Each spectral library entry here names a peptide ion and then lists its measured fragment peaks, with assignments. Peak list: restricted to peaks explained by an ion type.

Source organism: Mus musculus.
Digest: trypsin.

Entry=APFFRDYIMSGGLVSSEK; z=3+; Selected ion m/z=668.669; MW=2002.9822
Product m/z	RA	label
102.055	2298	imm(E)
104.053	5059	imm(M)
120.081	9037	imm(F)
129.102	8564	y1-H2O
130.086	2164	y1-NH3
136.076	8221	imm(Y)
141.102	3538	a2
143.117	1498	GL-CO internal
147.113	3783	y1
169.097	2549	b2
171.113	1125	GL internal
173.092	1593	y3-H2O^2
185.165	1876	LV-CO internal
213.160	1375	LV internal
228.134	1459	GGL internal
363.187	2654	y3
450.219	5781	y4
549.287	4280	y5
719.396	2942	y7
734.362	1678	b6
776.413	7490	y8
826.385	2592	PFFRDY internal
863.446	9999	y9
869.430	1882	a7
897.425	5905	b7
918.454	2780	y16^2
982.511	3127	a8
994.484	5059	y10
1010.509	5991	b8
1141.547	1161	b9
END
Est. probability: 99%

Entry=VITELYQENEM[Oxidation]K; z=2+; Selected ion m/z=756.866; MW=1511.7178
Product m/z	RA	label
129.102	2411	y1-H2O
130.086	915	y1-NH3
136.076	1699	imm(Y)
147.113	1848	y1
185.165	9999	a2
197.129	581	IT-H2O internal
203.102	1217	TE-CO internal
213.087	539	TE-H2O internal
213.159	5112	b2
215.139	835	IT internal
230.150	397	y2-CH4SO
231.097	4270	TE internal
292.130	533	YQ internal
294.148	1393	y2
296.197	1001	b3-H2O
314.206	1365	b3
326.170	861	ITE-H2O internal
344.181	2610	ITE internal
415.258	392	a4
423.192	362	y3
425.240	1540	b4-H2O
443.249	1960	b4
473.234	826	y4-CH4SO
537.232	1603	y4
556.331	489	b5
602.279	974	y5-CH4SO
648.270	503	y5-H2O
666.274	1804	y5
730.333	1110	y6-CH4SO
777.309	1328	y6-NH3
794.333	2108	y6
893.398	3337	y7-CH4SO
957.398	4465	y7
1006.481	1860	y8-CH4SO
1070.480	2656	y8
1135.522	850	y9-CH4SO
1199.524	1008	y9
1236.569	3257	y10-CH4SO
1300.572	3017	y10
END
Est. probability: 99%

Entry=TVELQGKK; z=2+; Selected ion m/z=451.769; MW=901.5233
Product m/z	RA	label
101.071	763	imm(Q)
102.055	260	imm(E)
129.102	2438	y1-H2O
130.086	660	y1-NH3
147.112	1005	y1
173.128	9999	a2
186.123	431	GK internal
201.123	2220	b2
215.138	190	EL-CO internal
229.119	264	VE internal
242.150	210	LQ internal
243.134	128	EL internal
275.207	523	y2
314.181	316	QGK internal
330.165	293	b3
332.228	839	y3
342.704	339	y6-H2O^2
401.244	440	y7^2
442.275	221	y4-H2O
443.259	551	p-NH3^2
460.286	611	y4
573.372	1371	y5
684.403	1061	y6-H2O
702.413	6528	y6
801.479	528	y7
END
Est. probability: 99%

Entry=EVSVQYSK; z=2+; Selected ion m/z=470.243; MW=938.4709
Product m/z	RA	label
101.071	2019	imm(Q)
102.056	1787	a1
129.102	9999	y1-H2O
130.086	3405	y1-NH3
136.075	5269	imm(Y)
147.113	6535	y1
201.123	8694	a2
211.107	1891	b2-H2O
216.134	873	y2-H2O
234.145	3641	y2
298.141	1217	b3-H2O
315.165	1738	SVQ internal
397.208	4243	y3
507.255	2037	y4-H2O
508.239	5002	y4-NH3
525.265	5160	y4
624.335	1642	y5
711.365	6546	y6
END
Est. probability: 99%

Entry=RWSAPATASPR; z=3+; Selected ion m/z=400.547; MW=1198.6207
Product m/z	RA	label
112.087	1207	imm(R-NH3)
157.108	608	y1-H2O
158.091	893	y1-NH3
175.119	9999	y1
257.140	1035	y5-H2O^2
272.171	718	y2
341.186	702	y7-H2O^2
359.204	999	y3
412.209	456	b3-H2O
430.235	1193	y4
473.261	1696	a4
501.256	3486	b4
584.319	1110	y6-H2O
602.325	722	y6
641.354	511	a6
669.345	781	b6
END
Est. probability: 99%